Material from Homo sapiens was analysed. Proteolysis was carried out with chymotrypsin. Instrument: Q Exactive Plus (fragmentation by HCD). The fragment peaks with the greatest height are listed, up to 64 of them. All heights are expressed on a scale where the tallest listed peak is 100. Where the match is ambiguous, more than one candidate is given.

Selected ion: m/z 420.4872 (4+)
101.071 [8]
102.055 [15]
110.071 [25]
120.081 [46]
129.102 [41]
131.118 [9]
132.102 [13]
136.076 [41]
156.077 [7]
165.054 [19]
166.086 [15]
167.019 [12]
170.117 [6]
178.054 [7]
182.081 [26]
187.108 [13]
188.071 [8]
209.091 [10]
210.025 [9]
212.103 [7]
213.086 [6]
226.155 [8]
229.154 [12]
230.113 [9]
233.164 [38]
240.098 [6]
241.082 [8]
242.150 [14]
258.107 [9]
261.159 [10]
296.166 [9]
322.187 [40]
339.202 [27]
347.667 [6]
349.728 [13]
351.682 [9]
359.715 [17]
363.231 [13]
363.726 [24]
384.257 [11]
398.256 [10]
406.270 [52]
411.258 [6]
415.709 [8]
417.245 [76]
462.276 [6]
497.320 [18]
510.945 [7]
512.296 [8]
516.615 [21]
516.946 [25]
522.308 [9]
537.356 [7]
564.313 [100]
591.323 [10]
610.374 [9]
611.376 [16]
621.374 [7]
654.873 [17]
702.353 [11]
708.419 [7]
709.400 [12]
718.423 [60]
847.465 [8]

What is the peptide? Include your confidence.
1) IQEPKVHEPVRIAY [99%]

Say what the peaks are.
imm(Q) 101.07
imm(E) 102.06
imm(H) 110.07
imm(Y) 136.08
y_1 182.08
b_2 242.15
b_6-H2O 2+ 339.20
y_6 2+ 359.72
y_4 522.31
PKVHE internal 591.32
y_5 621.37
y_11 2+ 654.87
y_6 718.42
y_7 847.47

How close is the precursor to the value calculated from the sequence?
The m/z calculates to 420.4873, so the error is -0.3 ppm.